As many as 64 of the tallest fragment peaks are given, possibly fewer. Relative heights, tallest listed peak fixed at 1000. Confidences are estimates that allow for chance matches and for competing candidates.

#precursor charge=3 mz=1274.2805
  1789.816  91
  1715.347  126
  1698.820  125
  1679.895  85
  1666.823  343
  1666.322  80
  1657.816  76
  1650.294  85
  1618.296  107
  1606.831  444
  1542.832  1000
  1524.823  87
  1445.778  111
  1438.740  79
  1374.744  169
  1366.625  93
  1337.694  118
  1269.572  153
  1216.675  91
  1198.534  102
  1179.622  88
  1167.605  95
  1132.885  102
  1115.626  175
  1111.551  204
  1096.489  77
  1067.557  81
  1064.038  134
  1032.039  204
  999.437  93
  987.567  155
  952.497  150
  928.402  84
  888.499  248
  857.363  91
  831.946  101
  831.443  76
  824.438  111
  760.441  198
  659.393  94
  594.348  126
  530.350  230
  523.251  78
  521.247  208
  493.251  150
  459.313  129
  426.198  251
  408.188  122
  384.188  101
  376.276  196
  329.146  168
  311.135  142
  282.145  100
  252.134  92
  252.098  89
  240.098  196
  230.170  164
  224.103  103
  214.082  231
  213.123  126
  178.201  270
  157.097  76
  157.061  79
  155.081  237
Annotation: 376.28 y1+ +K[TMT6plex] | 594.35 y3+ +AM[Oxidation] | 824.44 y5+ +TE | 952.50 y6+ +Q | 1179.62 y9+ +GAV | 1337.69 y11+ +GT | 1438.74 y12+ +T | 1606.83 y14+ +PA | 1064.04 y19++ | 329.15 b4+ | 426.20 b5+ +P | 523.25 b6+ +P | 459.31 y2-CH4SO+ | 530.35 y3-CH4SO+ | 659.39 y4-CH4SO+ | 760.44 y5-CH4SO+ | 888.50 y6-CH4SO+ | 987.57 y7-CH4SO+ | 1115.63 y9-CH4SO+ | 1216.68 y10-CH4SO+ | 1374.74 y12-CH4SO+ | 1445.78 y13-CH4SO+ | 1542.83 y14-CH4SO+ | 1679.90 y15-CH4SO+ | 1032.04 y19-CH4SO++ | 157.06 b2-H2O+ | 214.08 b3-H2O+ | 311.14 b4-H2O+ | 408.19 b5-H2O+ | 252.13 int(GPP) | 282.15 int(PPS) | 384.19 int(PASQ) | 521.25 int(PASQH) | 230.17 intact tag
Peptide: SSGPPPPSGSSGSEAAAGAAAPASQHPATGTGAVQTEAM[Oxidation]K[TMT6plex], probability 90%
Modified residues: oxidation on M39 and a TMT 6/10/11-plex tag on K40 | Formula: C155[13C]4H255N46[15N]O60S | Calculated mass: 3819.8173 Da | Explained intensity: 62% | Bond coverage: 12 of 39 | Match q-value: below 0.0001 | Residues the ladder does not order: S1-P4, P7-A21, P22-H26, P27-A28, G30-T31, G32-V34, T36-E37, A38-M39

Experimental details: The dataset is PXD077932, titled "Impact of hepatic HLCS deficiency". The sample material stems from Mus musculus. Protease for the digest: trypsin. The fragmentation method was HCD, and the measurements were made on Orbitrap Fusion Lumos.